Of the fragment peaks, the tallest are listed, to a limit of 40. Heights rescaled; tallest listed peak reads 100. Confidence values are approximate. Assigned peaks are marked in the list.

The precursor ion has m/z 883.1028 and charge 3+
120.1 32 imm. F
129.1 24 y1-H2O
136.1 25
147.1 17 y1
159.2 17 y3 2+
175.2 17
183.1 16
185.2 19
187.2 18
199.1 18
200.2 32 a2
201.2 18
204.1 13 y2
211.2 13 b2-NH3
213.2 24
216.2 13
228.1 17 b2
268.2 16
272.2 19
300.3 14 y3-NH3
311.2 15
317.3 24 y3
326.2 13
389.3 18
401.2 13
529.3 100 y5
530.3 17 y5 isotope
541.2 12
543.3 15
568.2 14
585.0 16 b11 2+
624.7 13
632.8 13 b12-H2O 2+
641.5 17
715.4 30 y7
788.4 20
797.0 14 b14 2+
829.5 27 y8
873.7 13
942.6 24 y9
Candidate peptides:
  NIM[Oxidation]EAHGLTNANFM[Dioxidation]IINSVPDLGK: 85%
  something else: 15%
Elemental formula: C113H183N31O38S2
Precursor mass error: +3.2 ppm
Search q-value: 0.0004
Measured neutral mass: 2646.287 Da

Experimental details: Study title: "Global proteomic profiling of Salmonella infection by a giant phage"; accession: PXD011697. Taxon: Salmonella phage SPN3US. Experimental condition: material: cells; medium: M9CA medium with glucose. The proteins had been digested by trypsin. Recorded on Orbitrap Fusion Lumos. Fragment tolerance: 0.5 m/z.